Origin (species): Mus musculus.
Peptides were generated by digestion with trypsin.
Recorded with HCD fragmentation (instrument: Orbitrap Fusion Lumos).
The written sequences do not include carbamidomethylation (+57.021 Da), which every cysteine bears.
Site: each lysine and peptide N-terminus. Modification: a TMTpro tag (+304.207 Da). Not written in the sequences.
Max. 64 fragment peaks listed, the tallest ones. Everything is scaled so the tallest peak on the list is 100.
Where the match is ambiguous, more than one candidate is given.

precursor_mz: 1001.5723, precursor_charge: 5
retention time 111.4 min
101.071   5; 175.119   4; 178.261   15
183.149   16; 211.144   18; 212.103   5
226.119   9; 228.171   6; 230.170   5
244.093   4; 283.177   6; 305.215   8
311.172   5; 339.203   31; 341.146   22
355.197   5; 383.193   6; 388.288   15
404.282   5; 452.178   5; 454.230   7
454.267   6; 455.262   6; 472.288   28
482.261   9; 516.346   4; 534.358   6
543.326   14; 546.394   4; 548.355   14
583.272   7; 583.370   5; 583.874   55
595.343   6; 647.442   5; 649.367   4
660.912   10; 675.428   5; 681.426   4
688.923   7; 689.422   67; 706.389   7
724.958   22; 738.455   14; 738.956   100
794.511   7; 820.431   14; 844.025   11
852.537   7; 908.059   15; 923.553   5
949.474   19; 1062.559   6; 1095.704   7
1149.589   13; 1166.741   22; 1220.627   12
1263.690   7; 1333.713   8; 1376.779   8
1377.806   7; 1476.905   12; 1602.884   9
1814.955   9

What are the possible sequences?
#1 VKTSAAPGGVPLQPQDLEFTKLPNGLVIASLENYAPLSR (prob. 99%)

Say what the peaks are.
738.956 -> b10^2+, 689.422 -> b9^2+, 583.874 -> b6^2+, 339.203 -> internal PLQ, 472.288 -> y4, 1166.741 -> b6, 341.146 -> internal PQD, 949.474 -> y8, 211.144 -> internal PL, 183.149 -> internal PL-28, 908.059 -> b13^2+, 543.326 -> y5, 820.431 -> y7, 548.355 -> b5^2+, 1149.589 -> y10, 1476.905 -> b10, 1220.627 -> y11, 844.025 -> b12^2+, 660.912 -> b8^2+, 226.119 -> internal QP, 1602.884 -> y15, 305.215 -> whole tag, 1333.713 -> y12, 454.230 -> internal PQDL, 583.272 -> internal PQDLE, 1095.704 -> b5, 706.389 -> y6, 794.511 -> internal FTKL, 534.358 -> internal KT, 1062.559 -> y9, 455.262 -> y4-17, 647.442 -> internal TKL, 212.103 -> internal PN, 101.071 -> immonium Q, 311.172 -> internal PGGV, 404.282 -> b1, 516.346 -> internal KT-18, 681.426 -> internal FTK, 244.093 -> internal QD, 175.119 -> y1, 546.394 -> internal KL

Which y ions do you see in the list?
y1, y4, y5, y6, y7, y8, y9, y10, y11, y12 and y15.

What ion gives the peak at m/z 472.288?
m/z 472.288 is y4: the last 4 residues (PLSR), charge 1+.

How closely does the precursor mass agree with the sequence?
The error is -1.3 ppm, given a calculated m/z of 1001.5736.